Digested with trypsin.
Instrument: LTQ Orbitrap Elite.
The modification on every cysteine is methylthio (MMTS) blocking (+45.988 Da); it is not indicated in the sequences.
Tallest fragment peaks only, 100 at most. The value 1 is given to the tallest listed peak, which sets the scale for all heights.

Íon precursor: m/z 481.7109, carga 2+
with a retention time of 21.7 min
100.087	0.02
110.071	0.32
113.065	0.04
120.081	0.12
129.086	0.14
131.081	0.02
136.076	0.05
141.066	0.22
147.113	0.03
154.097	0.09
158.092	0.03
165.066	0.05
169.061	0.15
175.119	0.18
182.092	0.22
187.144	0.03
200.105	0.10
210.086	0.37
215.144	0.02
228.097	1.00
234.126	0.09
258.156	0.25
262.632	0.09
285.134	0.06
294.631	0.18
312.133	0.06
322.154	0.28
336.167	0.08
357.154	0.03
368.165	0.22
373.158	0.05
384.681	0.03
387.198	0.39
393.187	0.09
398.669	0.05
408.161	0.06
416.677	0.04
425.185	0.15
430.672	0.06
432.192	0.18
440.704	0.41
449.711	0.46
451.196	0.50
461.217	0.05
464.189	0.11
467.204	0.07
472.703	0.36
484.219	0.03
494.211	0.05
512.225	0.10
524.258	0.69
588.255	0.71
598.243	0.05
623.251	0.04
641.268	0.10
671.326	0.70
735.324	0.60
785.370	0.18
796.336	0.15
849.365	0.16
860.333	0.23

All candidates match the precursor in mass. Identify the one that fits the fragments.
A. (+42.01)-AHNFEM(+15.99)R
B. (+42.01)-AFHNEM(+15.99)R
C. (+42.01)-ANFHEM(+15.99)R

C - (+42.01)-ANFHEM(+15.99)R. The b and y ions that match come to 7 for A, 7 for B and 12 for C.

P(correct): 0.85
Annotation:
228.097 → b2
588.255 → y4
671.326 → y5-CH4SO
524.258 → y4-CH4SO
735.324 → y5
451.196 → y3
449.711 → prec-CH4SO++
387.198 → y3-CH4SO
210.086 → b2-H2O
472.703 → prec-H2O++
110.071 → imm(H)
322.154 → y2
258.156 → y2-CH4SO
368.165 → y5++
175.119 → y1
294.631 → y4++
785.370 → y6-CH4SO
849.365 → y6
425.185 → y6++
120.081 → imm(F)
641.268 → b5
512.225 → b4
200.105 → a2
393.187 → y6-CH4SO++
262.632 → y4-CH4SO++
336.167 → y5-CH4SO++
285.134 → int(FH)
312.133 → b5-H2O++
494.211 → b4-H2O
623.251 → b5-H2O
416.677 → y6-NH3++
357.154 → b3-H2O
158.092 → y1-NH3